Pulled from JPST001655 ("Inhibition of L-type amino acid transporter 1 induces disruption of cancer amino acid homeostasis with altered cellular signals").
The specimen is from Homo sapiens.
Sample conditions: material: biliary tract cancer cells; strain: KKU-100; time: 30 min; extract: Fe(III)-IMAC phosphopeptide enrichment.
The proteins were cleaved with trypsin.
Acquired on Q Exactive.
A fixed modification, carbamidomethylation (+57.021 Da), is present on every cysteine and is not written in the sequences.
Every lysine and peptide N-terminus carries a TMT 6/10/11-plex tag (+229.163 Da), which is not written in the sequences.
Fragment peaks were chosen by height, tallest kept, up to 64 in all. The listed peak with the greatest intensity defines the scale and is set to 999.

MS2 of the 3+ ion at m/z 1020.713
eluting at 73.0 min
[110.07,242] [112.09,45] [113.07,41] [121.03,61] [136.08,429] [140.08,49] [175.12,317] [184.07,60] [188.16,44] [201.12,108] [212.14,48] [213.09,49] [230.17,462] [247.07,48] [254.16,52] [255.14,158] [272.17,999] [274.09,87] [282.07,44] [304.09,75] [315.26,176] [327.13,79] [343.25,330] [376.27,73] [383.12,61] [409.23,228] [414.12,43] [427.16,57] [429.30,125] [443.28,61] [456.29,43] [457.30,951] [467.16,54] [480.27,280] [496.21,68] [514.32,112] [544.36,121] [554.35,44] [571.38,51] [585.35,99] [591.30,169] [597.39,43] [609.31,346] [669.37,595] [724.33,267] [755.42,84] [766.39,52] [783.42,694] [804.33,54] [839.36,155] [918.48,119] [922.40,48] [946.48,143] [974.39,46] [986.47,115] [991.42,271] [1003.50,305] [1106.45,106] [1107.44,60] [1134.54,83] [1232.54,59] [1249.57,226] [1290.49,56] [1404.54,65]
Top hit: INPDNYGMDLNS[Phospho]DDS[Phospho]T[Phospho]DDEAHPR - 90%
Modified residues: phosphorylation on S12, phosphorylation on S15 and phosphorylation on T16; Monoisotopic mass: 3059.1133 Da; Cleavages seen: 16 of 22; Organism: Homo sapiens; Order not fixed by the main ion series: L10-T16
Ion assignments:
y2	272.17
b2	457.30
b5	783.42
b4	669.37
intact tag	230.17
immonium Y	136.08
y5	609.31
b1	343.25
y1	175.12
b7	1003.50
y4	480.27
y6	724.33
immonium H	110.07
y3	409.23
b9	1249.57
a1	315.26
y5-H2O	591.30
y2-NH3	255.14
y7	839.36
b6	946.48
a2	429.30
a6	918.48
b7-NH3	986.47
a5	755.42
b8	1134.54
NPD internal	327.13
GMD internal	304.09
b9-NH3	1232.54
YGMD internal	467.16
b5-NH3	766.39
y2-H2O	254.16
PD internal	213.09
MD internal	247.07
y8-H3PO4	922.40
immonium R-NH3	112.09
b3	554.35